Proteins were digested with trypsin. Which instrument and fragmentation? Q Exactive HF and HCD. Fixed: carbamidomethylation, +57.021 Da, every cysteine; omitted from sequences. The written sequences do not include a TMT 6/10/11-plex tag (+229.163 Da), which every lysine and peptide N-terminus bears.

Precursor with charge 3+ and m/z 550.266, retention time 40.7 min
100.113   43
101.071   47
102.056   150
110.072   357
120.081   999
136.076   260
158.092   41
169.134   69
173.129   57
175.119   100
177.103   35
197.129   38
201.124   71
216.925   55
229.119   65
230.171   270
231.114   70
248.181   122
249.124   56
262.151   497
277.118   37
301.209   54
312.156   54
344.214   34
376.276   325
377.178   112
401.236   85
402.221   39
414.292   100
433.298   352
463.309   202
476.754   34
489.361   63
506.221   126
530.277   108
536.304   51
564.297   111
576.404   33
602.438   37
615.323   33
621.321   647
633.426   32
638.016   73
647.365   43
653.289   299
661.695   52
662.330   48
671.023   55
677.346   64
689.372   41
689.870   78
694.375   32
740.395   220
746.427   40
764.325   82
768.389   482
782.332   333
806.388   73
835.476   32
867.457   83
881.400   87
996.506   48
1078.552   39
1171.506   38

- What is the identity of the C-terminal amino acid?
  R, that is, arginine.

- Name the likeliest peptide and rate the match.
  1. NGYGFVEFEDSR (prob. 0.99)

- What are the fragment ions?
  102.056 (immonium E) | 120.081 (immonium F) | 136.076 (immonium Y) | 158.092 (y1-NH3) | 175.119 (y1) | 201.124 (internal VE-CO) | 229.119 (internal VE) | 230.171 (tag ion) | 249.124 (internal EF-CO) | 262.151 (y2) | 277.118 (internal EF) | 344.214 (b1) | 377.178 (y3) | 401.236 (b2) | 506.221 (y4) | 536.304 (a3) | 564.297 (b3) | 621.321 (b4) | 653.289 (y5) | 740.395 (a5) | 764.325 (y6-H2O) | 768.389 (b5) | 782.332 (y6) | 867.457 (b6) | 881.400 (y7) | 996.506 (b7)

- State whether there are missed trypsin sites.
  None.

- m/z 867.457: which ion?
  The peak at m/z 867.457 comes from b6, that is, the first 6 residues (NGYGFV), charge 1+.

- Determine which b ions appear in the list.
  b1, b2, b3, b4, b5, b6 and b7.

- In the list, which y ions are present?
  y1, y2, y3, y4, y5, y6 and y7.